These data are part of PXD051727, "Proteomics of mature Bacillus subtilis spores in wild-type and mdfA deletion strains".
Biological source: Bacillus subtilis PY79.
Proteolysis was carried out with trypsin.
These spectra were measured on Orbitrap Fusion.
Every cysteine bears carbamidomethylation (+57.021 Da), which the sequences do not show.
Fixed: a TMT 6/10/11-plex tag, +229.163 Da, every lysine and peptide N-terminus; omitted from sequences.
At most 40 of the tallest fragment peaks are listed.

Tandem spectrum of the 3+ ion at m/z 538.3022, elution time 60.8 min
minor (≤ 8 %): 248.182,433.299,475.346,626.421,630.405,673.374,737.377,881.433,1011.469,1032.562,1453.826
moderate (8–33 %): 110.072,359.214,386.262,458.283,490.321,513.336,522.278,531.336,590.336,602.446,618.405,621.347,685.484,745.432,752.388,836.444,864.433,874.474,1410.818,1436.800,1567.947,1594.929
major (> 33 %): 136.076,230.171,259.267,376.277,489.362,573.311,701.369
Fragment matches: 136.08 (Y immonium) | 230.17 (intact tag) | 359.21 (b1) | 376.28 (y1) | 458.28 (b2) | 489.36 (y2) | 573.31 (b3) | 602.45 (y3) | 673.37 (a4) | 685.48 (y4-CH4SO) | 701.37 (b4) | 836.44 (a5) | 864.43 (b5) | 1011.47 (b6)
Candidate peptides:
#1 EVDQYM(ox)LIK: 0.90
Calculated monoisotopic mass: 1611.8948 Da
Error: -6.2 ppm
Intensity explained: 53%
Protein: Isoleucine--tRNA ligase (ileS, Q45477)
Order taken from the database: none